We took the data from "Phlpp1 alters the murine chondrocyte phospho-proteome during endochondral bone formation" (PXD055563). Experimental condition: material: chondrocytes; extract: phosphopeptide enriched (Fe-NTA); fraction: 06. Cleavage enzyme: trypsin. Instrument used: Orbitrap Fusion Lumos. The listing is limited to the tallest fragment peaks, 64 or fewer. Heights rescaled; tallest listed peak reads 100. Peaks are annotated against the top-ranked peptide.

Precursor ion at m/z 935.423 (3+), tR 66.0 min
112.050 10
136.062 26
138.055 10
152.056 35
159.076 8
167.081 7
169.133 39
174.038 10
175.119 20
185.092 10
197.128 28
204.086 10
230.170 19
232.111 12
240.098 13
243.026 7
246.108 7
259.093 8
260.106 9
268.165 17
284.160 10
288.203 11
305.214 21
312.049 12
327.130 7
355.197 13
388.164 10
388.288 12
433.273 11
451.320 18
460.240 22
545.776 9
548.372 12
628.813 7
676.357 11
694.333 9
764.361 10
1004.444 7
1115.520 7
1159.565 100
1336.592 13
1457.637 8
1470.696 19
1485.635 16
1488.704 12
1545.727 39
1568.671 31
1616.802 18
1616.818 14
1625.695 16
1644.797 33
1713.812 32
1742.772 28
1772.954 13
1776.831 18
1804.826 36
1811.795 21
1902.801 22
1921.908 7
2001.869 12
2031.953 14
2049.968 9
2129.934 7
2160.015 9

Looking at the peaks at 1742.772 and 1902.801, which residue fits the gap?
With a residue mass of 160.031, cysteine (C) with carbamidomethylation matches the gap of 160.029.

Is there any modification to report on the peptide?
Yes, the peptide bears a TMTpro tag on the N-terminus, phosphorylation on S8 and carbamidomethylation on C14.

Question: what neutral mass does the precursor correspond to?
The calculation (m/z − 1.00728) × 3 returns 2803.247 Da.

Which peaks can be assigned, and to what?
* 460.240 = y5
* 433.273 = b1
* 676.357 = b4
* 545.776 = b7++
* 1485.635 = b10
* 1742.772 = b13
* 1902.801 = b14
* 2001.869 = b15
* 2129.934 = b16
* 246.108 = y3-H2O
* 1159.565 = b8-H3PO4
* 1336.592 = b9-H2O
* 628.813 = b9-H3PO4++
* 694.333 = b10-H3PO4++
* 1488.704 = b11-H3PO4
* 1568.671 = b11-H2O
* 1545.727 = b12-H3PO4
* 1625.695 = b12-H2O
* 1644.797 = b13-H3PO4
* 1804.826 = b14-H3PO4
* 2031.953 = b16-H3PO4
* 2160.015 = b17-H3PO4
* 1457.637 = a10
* 159.076 = int TG
* 167.081 = int SP-H2O
* 169.133 = int PV-CO
* 185.092 = int SP
* 197.128 = int PV
* 232.111 = int VC[Carbamidomethyl]-CO
* 259.093 = int EE
* 260.106 = int VC[Carbamidomethyl]
* 268.165 = int PVA
* 284.160 = int SPV
* 355.197 = int SPVA
* 388.164 = int C[Carbamidomethyl]VQ
* 305.214 = cleaved tag

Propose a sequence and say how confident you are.
[TMTpro]-QGADREES[Phospho]PMTGVC[Carbamidomethyl]VQQSPVASS
Est. probability: 0.99

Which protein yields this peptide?
Dual specificity tyrosine-phosphorylation-regulated kinase 1A (Dyrk1a, Q61214), residues 741 to 763.

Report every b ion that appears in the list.
b1, b4, b7, b10, b13, b14, b15 and b16.

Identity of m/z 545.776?
The ion at m/z 545.776 is b7++, corresponding to the first 7 residues (QGADREE), charge 2+.

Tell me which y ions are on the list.
y5.